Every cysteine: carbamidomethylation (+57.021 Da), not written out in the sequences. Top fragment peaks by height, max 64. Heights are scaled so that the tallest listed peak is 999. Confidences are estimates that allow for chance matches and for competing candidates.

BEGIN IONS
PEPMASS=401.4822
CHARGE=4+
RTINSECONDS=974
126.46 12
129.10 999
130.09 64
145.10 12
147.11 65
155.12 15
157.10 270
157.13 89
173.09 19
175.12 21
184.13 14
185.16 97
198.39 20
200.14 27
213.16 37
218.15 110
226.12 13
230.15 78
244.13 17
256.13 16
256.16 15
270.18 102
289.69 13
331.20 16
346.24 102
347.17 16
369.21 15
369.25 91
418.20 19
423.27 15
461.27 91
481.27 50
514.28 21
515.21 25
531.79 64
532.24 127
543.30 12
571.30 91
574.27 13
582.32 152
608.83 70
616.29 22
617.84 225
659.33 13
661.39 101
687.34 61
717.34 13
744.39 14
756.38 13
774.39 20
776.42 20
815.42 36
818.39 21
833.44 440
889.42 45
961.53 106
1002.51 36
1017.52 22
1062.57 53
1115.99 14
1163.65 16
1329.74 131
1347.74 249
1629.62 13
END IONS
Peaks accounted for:
147.11  y1
218.15  y2
346.24  y3
461.27  y4
661.39  y6
331.20  y6²⁺
776.42  y7
833.44  y8
961.53  y9
481.27  y9²⁺
1062.57  y10
531.79  y10²⁺
582.32  y11²⁺
617.84  y12²⁺
1347.74  y13
157.10  b2
256.16  b3
369.25  b4
130.09  y1-NH3
200.14  y2-H2O
815.42  y8-H2O
608.83  y12-H2O²⁺
1329.74  y13-H2O
129.10  a2
145.10  internal-AT-CO
173.09  internal-AT
185.16  internal-VL-CO
213.16  internal-VL
230.15  internal-TK
244.13  internal-DK
270.18  internal-GVL
Peptide matches:
1. VGVLATTKGDSLDKAK [0.99]
Elemental formula: C69H123N19O24
Calculated monoisotopic mass: 1601.8988 Da
Mass error: +0.5 ppm
Matched intensity: 81%
Backbone bonds with an ion: 13 of 15
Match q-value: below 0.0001
Protein match: Catalase (SMACR_06468, A0A8S8ZN54)
Protein positions: 571-586
Taxon: Sordaria macrospora

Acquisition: Source organism: Sordaria macrospora. Experimental condition: strain: R19027 (wild type); genotype: wild type; genome: PRJNA391581; material: mycelium; time: 7 days; medium: BMM liquid medium; method: trypsin digestion, pH 8. The digest was prepared with trypsin.